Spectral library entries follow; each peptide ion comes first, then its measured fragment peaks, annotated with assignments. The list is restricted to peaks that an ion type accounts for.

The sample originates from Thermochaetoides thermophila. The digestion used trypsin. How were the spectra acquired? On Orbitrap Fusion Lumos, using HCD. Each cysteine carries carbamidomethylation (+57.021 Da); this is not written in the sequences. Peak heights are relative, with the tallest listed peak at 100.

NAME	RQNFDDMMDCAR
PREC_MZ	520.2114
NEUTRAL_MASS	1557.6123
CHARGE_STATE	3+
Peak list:
219.080 (3) = DM-CO internal, 229.129 (2) = y(2)-NH3+, 231.061 (2) = DD internal, 234.124 (2) = NF-CO internal, 246.156 (4) = y(2)+, 247.074 (4) = DM internal
262.118 (2) = NF internal, 263.103 (2) = FD internal, 276.064 (2) = DC internal, 285.167 (4) = b(2)+, 322.643 (2) = b(5)-NH3++, 326.630 (4) = y(5)++
380.157 (2) = b(6)-NH3++, 388.671 (2) = b(6)++, 399.210 (16) = b(3)+, 406.186 (28) = y(3)+, 407.106 (2) = MDC internal, 518.281 (3) = a(4)+
529.251 (2) = b(4)-NH3+, 546.278 (8) = b(4)+, 644.277 (3) = b(5)-NH3+, 652.253 (69) = y(5)+, 661.305 (14) = b(5)+, 758.318 (4) = b(6)-H2O+
759.308 (4) = b(6)-NH3+, 776.331 (100) = b(6)+, 783.293 (12) = y(6)+, 879.377 (3) = a(7)+, 898.321 (14) = y(7)+, 907.372 (36) = b(7)+
1010.415 (2) = a(8)+, 1013.342 (4) = y(8)+, 1038.410 (2) = b(8)+
//
Chance of being right: 0.99

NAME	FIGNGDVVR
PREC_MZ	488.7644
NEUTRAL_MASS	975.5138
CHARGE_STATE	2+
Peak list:
233.165 (50) = a(2)+, 257.160 (1) = y(2)-NH3+, 261.160 (7) = b(2)+, 274.187 (2) = y(2)+, 373.256 (7) = y(3)+, 545.304 (6) = y(5)+
659.347 (6) = y(6)+, 698.352 (1) = y(7)-H2O+, 699.340 (5) = y(7)-NH3+, 716.368 (100) = y(7)+, 829.452 (7) = y(8)+
//
Chance of being right: 0.99